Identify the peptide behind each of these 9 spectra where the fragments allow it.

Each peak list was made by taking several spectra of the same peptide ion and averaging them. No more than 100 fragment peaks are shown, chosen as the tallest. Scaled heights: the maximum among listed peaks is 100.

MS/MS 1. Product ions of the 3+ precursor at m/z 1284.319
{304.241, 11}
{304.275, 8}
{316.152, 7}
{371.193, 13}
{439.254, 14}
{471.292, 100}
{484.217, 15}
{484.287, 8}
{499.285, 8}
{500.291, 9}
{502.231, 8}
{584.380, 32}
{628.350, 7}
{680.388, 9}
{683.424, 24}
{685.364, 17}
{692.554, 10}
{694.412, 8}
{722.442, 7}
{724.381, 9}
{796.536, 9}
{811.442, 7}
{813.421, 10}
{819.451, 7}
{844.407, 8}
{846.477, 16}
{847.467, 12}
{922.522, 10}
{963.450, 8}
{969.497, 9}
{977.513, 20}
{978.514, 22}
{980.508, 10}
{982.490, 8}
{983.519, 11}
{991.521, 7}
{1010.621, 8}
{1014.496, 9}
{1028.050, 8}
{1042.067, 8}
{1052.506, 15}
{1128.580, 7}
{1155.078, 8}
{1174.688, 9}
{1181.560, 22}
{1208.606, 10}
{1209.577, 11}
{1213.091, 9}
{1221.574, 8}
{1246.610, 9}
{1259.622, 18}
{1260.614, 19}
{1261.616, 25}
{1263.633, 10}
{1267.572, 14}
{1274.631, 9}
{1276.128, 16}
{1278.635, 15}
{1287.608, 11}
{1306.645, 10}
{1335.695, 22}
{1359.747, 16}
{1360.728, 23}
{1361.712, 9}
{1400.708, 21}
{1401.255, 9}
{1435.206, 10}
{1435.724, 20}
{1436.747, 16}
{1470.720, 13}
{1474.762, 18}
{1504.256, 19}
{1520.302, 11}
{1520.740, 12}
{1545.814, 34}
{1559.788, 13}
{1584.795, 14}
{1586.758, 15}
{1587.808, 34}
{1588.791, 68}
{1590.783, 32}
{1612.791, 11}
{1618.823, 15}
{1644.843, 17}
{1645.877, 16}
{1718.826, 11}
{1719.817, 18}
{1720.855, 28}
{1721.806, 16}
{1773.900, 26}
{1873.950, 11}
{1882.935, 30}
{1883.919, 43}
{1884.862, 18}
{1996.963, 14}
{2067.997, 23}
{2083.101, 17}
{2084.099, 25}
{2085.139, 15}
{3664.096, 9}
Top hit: DLSWITQHAEPFGIEITVRDDLSMIAVQGPNAQAK (fairly confident)
Formula: C170H268N46O54S | Calculated mass: 3849.9360 Da | Share of listed intensity explained: 19% | Bond coverage: 14 of 34
Annotation: y6 at 628.350, y7 at 685.364, y8 at 813.421, y10 at 983.519, y21²⁺ at 1128.580, y25²⁺ at 1335.695, y27²⁺ at 1435.724, y28²⁺ at 1504.256, y30²⁺ at 1618.823, b3 at 316.152, b4 at 502.231, b7 at 844.407, b9 at 1052.506, b10 at 1181.560, b11 at 1278.635, b20²⁺ at 1155.078, y19-NH3 at 1996.963, y29-NH3²⁺ at 1559.788, b4-H2O at 484.217, b8-H2O at 963.450, b11-H2O at 1260.614, b11-NH3 at 1261.616

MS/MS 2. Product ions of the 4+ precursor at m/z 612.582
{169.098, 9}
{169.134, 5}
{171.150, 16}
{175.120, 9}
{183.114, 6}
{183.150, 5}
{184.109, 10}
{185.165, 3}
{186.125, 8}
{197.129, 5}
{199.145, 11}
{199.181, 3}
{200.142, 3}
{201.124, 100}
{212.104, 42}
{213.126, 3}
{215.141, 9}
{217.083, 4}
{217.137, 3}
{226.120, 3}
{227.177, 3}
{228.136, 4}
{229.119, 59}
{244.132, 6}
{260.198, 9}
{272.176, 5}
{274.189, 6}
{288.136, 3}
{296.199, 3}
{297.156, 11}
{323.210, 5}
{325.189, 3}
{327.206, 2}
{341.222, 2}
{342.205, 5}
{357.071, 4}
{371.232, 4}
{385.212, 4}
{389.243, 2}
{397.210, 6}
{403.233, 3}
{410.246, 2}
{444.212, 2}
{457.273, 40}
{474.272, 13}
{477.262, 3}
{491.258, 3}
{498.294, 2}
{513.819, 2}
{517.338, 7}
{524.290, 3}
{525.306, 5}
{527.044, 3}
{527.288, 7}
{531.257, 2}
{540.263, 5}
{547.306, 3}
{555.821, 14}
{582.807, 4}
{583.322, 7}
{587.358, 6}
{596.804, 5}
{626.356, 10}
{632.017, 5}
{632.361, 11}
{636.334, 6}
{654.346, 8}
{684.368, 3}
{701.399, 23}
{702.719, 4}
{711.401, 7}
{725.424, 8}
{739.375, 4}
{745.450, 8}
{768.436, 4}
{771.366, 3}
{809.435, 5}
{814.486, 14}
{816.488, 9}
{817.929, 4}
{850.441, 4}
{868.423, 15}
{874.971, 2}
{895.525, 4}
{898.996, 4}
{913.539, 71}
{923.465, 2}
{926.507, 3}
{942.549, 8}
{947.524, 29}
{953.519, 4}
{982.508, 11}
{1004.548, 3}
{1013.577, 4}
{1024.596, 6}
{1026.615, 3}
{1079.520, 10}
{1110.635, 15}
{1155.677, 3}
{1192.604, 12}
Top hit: DLLPN(+0.98)PPKTWEEIPALDKELK (confident)
Formula: C113H179N25O35 | Calculated mass: 2446.2995 Da | Share of listed intensity explained: 50% | Bond coverage: 13 of 20
Annotation: y2 at 260.198, y3 at 389.243, y4 at 517.338, y5 at 632.361, y6 at 745.450, y7 at 816.488, y8 at 913.539, y8²⁺ at 457.273, y9 at 1026.615, y9²⁺ at 513.819, y10 at 1155.677, y15²⁺ at 898.996, y16²⁺ at 947.524, y16³⁺ at 632.017, y18³⁺ at 702.719, y18⁴⁺ at 527.288, b2 at 229.119, b3 at 342.205, y3-H2O at 371.232, y8-H2O at 895.525, a2 at 201.124, int. PA at 169.098, int. LL-CO at 199.181, int. LL at 227.177, int. DK at 244.132, int. TW at 288.136, int. PPK at 323.210, int. PKT at 327.206, int. PALD at 397.210, int. PALDK at 525.306, int. PN(+0.98)PPKT at 636.334, int. PALDKE at 654.346, int. PPKTWE at 739.375, int. PKTWEE at 771.366

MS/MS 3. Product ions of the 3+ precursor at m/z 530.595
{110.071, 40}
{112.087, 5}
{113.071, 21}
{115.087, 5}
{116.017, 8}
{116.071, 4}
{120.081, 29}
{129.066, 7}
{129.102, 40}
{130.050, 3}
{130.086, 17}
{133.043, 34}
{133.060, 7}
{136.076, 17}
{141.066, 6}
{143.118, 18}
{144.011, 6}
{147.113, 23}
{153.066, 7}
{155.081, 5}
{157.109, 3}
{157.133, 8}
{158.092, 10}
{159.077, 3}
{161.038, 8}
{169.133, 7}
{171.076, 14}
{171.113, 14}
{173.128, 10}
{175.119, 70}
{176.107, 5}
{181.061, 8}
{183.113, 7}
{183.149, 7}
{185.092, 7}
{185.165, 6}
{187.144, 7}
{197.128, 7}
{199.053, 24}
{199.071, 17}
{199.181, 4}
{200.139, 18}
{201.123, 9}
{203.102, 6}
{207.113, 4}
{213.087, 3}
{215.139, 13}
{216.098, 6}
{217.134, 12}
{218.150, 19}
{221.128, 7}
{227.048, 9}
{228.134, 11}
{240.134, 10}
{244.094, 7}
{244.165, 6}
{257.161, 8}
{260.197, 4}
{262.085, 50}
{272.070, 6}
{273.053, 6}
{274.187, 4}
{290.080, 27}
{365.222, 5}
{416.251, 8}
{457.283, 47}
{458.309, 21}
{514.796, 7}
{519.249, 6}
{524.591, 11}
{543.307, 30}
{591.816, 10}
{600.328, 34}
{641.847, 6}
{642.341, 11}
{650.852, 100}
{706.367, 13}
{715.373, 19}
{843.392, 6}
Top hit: C(+57.02)ETNGDAIRDALVR (confident)
Formula: C63H108N22O24S | Calculated mass: 1588.7628 Da | Share of listed intensity explained: 48% | Bond coverage: 10 of 13
Annotation: y1 at 175.119, y2 at 274.187, y4 at 458.309, y6²⁺ at 365.222, y8²⁺ at 457.283, y9²⁺ at 514.796, y10²⁺ at 543.307, y11²⁺ at 600.328, y12²⁺ at 650.852, y13²⁺ at 715.373, b2 at 290.080, y1-H2O at 157.109, y1-NH3 at 158.092, y2-NH3 at 257.161, y11-NH3²⁺ at 591.816, y12-H2O²⁺ at 641.847, y12-NH3²⁺ at 642.341, y13-H2O²⁺ at 706.367, b2-H2O at 272.070, a1 at 133.043, a2 at 262.085, p-H2O³⁺ at 524.591, int. TN at 216.098, int. GDA at 244.094, imm. R-NH3 at 112.087

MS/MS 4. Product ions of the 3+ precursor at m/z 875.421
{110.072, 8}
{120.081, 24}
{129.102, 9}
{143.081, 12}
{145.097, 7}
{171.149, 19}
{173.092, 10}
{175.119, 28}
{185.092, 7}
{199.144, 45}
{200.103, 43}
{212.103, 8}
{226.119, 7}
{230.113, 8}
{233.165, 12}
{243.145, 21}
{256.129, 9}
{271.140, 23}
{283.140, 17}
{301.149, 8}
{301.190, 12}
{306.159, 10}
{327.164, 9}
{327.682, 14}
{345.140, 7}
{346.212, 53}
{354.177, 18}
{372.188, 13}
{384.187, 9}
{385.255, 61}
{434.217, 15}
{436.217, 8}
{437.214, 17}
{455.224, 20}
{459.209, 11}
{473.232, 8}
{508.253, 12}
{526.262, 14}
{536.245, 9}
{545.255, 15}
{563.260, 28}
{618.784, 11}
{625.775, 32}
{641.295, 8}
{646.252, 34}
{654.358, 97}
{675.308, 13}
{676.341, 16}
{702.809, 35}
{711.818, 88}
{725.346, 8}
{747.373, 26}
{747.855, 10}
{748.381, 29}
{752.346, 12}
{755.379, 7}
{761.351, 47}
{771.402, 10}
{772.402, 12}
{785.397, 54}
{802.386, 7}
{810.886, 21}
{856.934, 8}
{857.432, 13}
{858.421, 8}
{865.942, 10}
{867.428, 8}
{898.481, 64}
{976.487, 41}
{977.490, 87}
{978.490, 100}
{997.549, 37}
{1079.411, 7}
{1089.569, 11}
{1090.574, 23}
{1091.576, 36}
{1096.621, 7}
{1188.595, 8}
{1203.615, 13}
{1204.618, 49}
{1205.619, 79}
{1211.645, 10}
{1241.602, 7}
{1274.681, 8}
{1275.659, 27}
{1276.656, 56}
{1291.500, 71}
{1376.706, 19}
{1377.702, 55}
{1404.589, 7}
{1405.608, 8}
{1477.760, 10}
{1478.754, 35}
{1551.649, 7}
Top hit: (+42.01)-ATPHINAEM(+15.99)GDFADVVLMPGDPLR (fairly confident)
Formula: C114H178N30O37S2 | Calculated mass: 2623.2411 Da | Share of listed intensity explained: 20% | Bond coverage: 10 of 23
Annotation: y1 at 175.119, y3 at 385.255, y6 at 654.358, y6²⁺ at 327.682, y7 at 785.397, y8 at 898.481, y9 at 997.549, y10 at 1096.621, y11 at 1211.645, b6 at 676.341, b7 at 747.373, imm. H at 110.072, imm. F at 120.081

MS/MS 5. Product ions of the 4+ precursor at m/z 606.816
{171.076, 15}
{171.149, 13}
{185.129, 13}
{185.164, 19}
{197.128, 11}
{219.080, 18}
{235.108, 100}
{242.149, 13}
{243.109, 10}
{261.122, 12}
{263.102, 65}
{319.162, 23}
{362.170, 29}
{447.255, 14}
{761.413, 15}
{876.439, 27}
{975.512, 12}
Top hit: DFVVLTGNAYLQQVDSNIKGDK (fairly confident)
Formula: C107H170N28O36 | Calculated mass: 2423.2333 Da | Share of listed intensity explained: 75% | Bond coverage: 7 of 21
Annotation: y3 at 319.162, y4 at 447.255, y7 at 761.413, y8 at 876.439, y9 at 975.512, b2 at 263.102, b3 at 362.170, a2 at 235.108, int. LQ at 242.149, int. GNA at 243.109

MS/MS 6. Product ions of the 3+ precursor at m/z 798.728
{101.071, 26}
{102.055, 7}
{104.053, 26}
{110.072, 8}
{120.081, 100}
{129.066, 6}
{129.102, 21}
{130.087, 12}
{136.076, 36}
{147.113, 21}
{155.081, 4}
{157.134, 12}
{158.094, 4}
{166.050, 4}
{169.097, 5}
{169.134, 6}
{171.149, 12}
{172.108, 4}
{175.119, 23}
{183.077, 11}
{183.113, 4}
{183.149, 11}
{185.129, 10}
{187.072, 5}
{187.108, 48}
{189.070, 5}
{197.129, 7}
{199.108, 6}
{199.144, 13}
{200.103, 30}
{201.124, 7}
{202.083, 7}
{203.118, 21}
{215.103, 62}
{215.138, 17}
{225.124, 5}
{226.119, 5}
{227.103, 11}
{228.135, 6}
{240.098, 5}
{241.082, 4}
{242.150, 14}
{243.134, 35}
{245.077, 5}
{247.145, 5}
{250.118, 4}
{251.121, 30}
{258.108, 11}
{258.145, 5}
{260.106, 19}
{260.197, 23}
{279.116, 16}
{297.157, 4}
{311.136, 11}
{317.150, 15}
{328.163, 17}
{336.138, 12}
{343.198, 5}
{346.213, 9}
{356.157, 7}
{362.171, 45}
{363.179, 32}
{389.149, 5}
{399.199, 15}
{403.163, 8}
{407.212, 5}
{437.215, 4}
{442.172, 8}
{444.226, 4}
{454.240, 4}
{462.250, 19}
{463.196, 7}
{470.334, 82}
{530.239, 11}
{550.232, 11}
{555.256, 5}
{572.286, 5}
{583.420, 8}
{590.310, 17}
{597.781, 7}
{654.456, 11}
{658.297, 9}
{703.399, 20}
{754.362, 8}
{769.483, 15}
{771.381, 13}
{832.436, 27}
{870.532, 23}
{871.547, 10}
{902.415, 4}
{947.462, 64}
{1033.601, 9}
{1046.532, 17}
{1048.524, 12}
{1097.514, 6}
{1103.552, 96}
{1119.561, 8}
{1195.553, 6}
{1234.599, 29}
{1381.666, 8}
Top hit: AQQAMQLMQESN(+0.98)YTDALPLLK (confident)
Formula: C103H168N26O35S2 | Calculated mass: 2393.1607 Da | Share of listed intensity explained: 30% | Bond coverage: 15 of 20
Annotation: y1 at 147.113, y2 at 260.197, y4 at 470.334, y5 at 583.420, y6 at 654.456, y7 at 769.483, y8 at 870.532, y9 at 1033.601, b2 at 200.103, b3 at 328.163, b4 at 399.199, b5 at 530.239, b6 at 658.297, b7 at 771.381, b8 at 902.415, y1-H2O at 129.102, y1-NH3 at 130.087, b2-NH3 at 183.077, b3-NH3 at 311.136, b7-NH3 at 754.362, a2 at 172.108, int. MQE at 389.149, int. AMQL at 444.226, imm. Q at 101.071, imm. E at 102.055, imm. M at 104.053, imm. Y at 136.076, y8 iso1 at 871.547

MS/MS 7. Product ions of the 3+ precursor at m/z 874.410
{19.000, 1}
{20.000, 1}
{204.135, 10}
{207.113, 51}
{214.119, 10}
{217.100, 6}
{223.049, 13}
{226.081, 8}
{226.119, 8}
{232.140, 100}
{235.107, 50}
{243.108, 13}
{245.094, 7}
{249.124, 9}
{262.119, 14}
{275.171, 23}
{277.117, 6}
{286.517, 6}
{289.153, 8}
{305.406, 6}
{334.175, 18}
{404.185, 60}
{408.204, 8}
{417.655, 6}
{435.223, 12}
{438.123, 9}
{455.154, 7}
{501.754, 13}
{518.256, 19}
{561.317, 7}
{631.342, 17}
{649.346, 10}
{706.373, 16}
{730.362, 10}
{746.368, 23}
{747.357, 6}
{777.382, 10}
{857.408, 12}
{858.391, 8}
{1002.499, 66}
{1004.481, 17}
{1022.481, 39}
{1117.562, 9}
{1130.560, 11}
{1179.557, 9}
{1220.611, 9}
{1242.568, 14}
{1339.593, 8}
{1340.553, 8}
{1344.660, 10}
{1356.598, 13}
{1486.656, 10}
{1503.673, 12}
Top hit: AYVTGGVNQNIFN(+0.98)GYFEDLNEAGK (tentative); AYVTGGVN(+0.98)QNIFNGYFEDLNEAGK (doubtful); AYVTGGVNQN(+0.98)IFNGYFEDLNEAGK (doubtful)
Same sequence; the site is what is uncertain.
Annotation under the best match: y2 at 204.135, y3 at 275.171, y5 at 518.256, y6 at 631.342, y7 at 746.368, y9 at 1022.481, y11 at 1242.568, b2 at 235.107, b3 at 334.175, b4 at 435.223, b10 at 1004.481, b11 at 1117.562, y8-H2O at 857.408, y8-NH3 at 858.391, y12-H2O at 1339.593, y12-NH3 at 1340.553, y13-H2O at 1486.656, b2-H2O at 217.100, a2 at 207.113, int. VN at 214.119, int. NQ at 243.108, int. FE-CO at 249.124, int. FE at 277.117

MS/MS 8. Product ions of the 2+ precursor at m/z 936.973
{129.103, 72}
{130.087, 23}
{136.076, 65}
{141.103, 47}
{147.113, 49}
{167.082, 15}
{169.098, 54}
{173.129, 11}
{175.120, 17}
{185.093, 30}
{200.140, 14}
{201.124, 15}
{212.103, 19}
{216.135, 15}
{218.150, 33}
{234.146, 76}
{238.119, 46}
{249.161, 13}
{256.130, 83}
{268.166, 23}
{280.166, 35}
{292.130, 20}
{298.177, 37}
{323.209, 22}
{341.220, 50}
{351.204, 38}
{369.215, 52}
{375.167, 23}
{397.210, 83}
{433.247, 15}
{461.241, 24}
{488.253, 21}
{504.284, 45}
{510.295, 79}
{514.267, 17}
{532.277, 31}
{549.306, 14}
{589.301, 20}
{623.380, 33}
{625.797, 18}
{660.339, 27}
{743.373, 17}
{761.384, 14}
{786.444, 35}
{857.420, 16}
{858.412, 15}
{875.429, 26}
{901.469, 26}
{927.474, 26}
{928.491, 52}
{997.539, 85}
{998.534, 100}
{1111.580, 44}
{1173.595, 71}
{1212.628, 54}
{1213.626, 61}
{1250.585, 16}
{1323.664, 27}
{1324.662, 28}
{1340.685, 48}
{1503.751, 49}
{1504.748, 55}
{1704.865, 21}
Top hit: APSLYQTNPN(+0.98)YILYSK (fairly confident)
Formula: C87H129N19O27 | Calculated mass: 1871.9305 Da | Share of listed intensity explained: 72% | Bond coverage: 14 of 15
Annotation: y1 at 147.113, y2 at 234.146, y3 at 397.210, y4 at 510.295, y5 at 623.380, y6 at 786.444, y7 at 901.469, y8 at 998.534, y10 at 1213.626, y12 at 1504.748, y14 at 1704.865, b2 at 169.098, b3 at 256.130, b4 at 369.215, b5 at 532.277, b6 at 660.339, b7 at 761.384, b8 at 875.429, b11 at 1250.585, y1-H2O at 129.103, y1-NH3 at 130.087, y2-H2O at 216.135, y11-H2O at 1323.664, y11-NH3 at 1324.662, b3-H2O at 238.119, b4-H2O at 351.204, b5-H2O at 514.267, b7-H2O at 743.373, b8-H2O at 857.420, b8-NH3 at 858.412, a2 at 141.103, a4 at 341.220, a5 at 504.284, int. PS-H2O at 167.082, int. SL-CO at 173.129, int. PS at 185.093, int. SL at 201.124, int. NP at 212.103, int. PSL-H2O at 280.166, int. YQ at 292.130, int. PSL at 298.177, int. PSLY at 461.241, int. PSLYQ at 589.301, imm. Y at 136.076

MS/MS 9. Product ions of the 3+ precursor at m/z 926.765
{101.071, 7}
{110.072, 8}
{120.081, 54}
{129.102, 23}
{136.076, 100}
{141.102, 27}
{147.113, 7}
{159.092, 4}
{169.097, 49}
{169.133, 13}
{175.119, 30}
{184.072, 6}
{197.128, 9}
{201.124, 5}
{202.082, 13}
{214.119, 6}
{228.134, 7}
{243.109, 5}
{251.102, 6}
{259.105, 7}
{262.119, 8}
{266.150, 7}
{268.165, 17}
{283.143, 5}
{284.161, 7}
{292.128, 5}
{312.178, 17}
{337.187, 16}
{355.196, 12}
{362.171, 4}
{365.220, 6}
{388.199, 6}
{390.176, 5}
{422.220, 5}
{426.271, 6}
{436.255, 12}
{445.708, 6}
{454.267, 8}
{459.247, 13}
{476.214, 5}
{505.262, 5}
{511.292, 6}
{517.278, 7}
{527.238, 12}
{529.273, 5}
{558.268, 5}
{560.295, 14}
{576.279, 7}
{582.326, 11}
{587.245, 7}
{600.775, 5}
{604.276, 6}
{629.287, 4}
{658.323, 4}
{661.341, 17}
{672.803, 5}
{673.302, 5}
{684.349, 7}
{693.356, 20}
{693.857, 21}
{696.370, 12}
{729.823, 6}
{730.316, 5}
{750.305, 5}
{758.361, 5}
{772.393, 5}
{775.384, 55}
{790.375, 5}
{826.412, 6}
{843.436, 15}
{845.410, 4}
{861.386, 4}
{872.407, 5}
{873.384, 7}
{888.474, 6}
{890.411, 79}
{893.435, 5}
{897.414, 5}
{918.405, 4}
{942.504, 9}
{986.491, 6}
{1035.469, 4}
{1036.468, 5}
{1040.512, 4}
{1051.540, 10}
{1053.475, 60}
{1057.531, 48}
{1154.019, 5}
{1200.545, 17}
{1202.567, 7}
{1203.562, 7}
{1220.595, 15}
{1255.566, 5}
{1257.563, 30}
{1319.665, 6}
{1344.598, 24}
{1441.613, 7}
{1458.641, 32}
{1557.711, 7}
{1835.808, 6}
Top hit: APVSVQNFVDYVN(+0.98)SGFYN(+0.98)NTTFHR (fairly confident); APVSVQN(+0.98)FVDYVNSGFYN(+0.98)NTTFHR (doubtful)
Same sequence; the site is what is uncertain.
Formula: C126H176N32O40 | Calculated mass: 2777.2722 Da | Share of listed intensity explained: 76% | Bond coverage: 22 of 23
Annotation under the best match: y1 at 175.119, y2 at 312.178, y3 at 459.247, y4 at 560.295, y5 at 661.341, y6 at 775.384, y6²⁺ at 388.199, y7 at 890.411, y7²⁺ at 445.708, y8 at 1053.475, y8²⁺ at 527.238, y9 at 1200.545, y9²⁺ at 600.775, y10 at 1257.563, y10²⁺ at 629.287, y11 at 1344.598, y11²⁺ at 672.803, y12²⁺ at 730.316, y14²⁺ at 861.386, b2 at 169.097, b3 at 268.165, b4 at 355.196, b5 at 454.267, b6 at 582.326, b7 at 696.370, b8 at 843.436, b9 at 942.504, b10 at 1057.531, b11 at 1220.595, b12 at 1319.665, y6-NH3 at 758.361, y7-H2O at 872.407, y7-NH3 at 873.384, y8-H2O at 1035.469, y12-H2O at 1441.613, y19-H2O²⁺ at 1154.019, b4-H2O at 337.187, b5-H2O at 436.255, b8-NH3 at 826.412, b10-NH3 at 1040.512, b11-NH3 at 1203.562, a2 at 141.102, a5 at 426.271, int. PV-CO at 169.133, int. PV at 197.128, int. VQ at 228.134, int. QN at 243.109, int. NF at 262.119, int. PVS-H2O at 266.150, int. PVS at 284.161, int. SGF at 292.128, int. FVD at 362.171, int. QNF at 390.176, int. NFVD at 476.214, int. PVSVQ at 511.292, imm. Q at 101.071, imm. H at 110.072, imm. F at 120.081, imm. Y at 136.076, y11²⁺ iso1 at 673.302, y8-H2O iso1 at 1036.468

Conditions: Source species: Escherichia coli. The method of fragmentation was HCD.